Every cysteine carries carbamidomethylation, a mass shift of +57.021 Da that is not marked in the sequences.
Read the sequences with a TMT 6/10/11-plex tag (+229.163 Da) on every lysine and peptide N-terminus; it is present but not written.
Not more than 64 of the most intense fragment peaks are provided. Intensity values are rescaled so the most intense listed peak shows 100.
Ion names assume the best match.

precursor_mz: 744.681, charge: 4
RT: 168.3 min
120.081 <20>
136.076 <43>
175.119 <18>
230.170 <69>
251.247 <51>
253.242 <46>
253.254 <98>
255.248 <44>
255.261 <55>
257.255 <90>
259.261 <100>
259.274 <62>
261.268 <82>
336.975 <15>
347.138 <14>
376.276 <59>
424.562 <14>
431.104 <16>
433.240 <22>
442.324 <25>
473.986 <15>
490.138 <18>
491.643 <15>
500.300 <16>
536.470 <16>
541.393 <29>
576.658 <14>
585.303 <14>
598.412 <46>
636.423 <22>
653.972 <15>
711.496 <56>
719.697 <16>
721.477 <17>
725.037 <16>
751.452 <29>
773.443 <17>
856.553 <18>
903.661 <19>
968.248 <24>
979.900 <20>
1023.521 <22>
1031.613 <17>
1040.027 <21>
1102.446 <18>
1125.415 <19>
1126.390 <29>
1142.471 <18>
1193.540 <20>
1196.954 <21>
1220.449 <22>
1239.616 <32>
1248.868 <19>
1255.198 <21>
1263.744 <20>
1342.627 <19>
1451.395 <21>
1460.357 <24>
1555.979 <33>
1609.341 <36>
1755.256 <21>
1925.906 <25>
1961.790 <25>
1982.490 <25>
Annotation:
mz,ion
376.276,y(1)
636.423,y(3)
751.452,y(4)
442.324,b(2)
541.393,b(3)
598.412,b(4)
711.496,b(5)
1031.613,y(7)-H2O
856.553,b(6)-H2O
120.081,immonium F
136.076,immonium Y
230.170,whole tag
Best match: VLVGLYEEPEKPNNALDFLK
Confidence: fairly confident
Alternative assignments: none in contention
Modified residues: only the fixed ones
Formula: C130[13C]12H226N27[15N]3O38
Theoretical neutral mass: 2974.6988 Da
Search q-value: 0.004
Organism: Mytilus galloprovincialis

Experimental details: Species: Mytilus galloprovincialis. Sample conditions: material: oocytes; multiplexed conditions: seawater control, DMSO 1.5 M, ethylene glycol 1.5 M, each cryoprotectant with flash freezing or monitored slow freezing; fraction: 7. The proteins were cleaved with trypsin. The experiment used LTQ Orbitrap Elite as its mass spectrometer.